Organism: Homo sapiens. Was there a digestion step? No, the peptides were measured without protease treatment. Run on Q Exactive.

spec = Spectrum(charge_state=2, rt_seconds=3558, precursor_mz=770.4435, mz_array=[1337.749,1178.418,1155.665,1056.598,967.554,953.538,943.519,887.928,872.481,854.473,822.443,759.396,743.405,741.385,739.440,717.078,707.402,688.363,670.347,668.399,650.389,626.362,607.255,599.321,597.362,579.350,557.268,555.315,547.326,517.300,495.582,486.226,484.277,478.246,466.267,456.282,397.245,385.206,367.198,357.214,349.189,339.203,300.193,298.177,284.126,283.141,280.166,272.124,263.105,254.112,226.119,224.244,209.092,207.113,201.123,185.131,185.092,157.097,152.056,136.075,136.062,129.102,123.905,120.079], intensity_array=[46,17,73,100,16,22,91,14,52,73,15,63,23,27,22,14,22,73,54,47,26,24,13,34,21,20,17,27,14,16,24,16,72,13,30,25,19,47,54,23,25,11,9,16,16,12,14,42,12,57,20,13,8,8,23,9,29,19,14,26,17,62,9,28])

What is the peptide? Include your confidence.
SPSIVIALAGNKADLA - near certain

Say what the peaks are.
m/z 1056.598: y11
m/z 943.519: y10
m/z 1155.665: y12
m/z 854.473: y9-H2O
m/z 688.363: y7
m/z 484.277: b5
m/z 759.396: y8
m/z 254.112: b3-H2O
m/z 670.347: y7-H2O
m/z 367.198: b4-H2O
m/z 872.481: y9
m/z 385.206: b4
m/z 668.399: b7
m/z 1337.749: b14
m/z 272.124: b3
m/z 466.267: b5-H2O
m/z 185.092: b2
m/z 741.385: y8-H2O
m/z 650.389: b7-H2O
m/z 456.282: a5
m/z 626.362: y13-NH3++
m/z 201.123: internal SI
m/z 357.214: a4
m/z 597.362: b6
m/z 579.350: b6-H2O
m/z 397.245: internal PSIV
m/z 157.097: a2
m/z 517.300: y5
m/z 298.177: internal PSI
m/z 280.166: internal PSI-H2O
m/z 300.193: internal SIV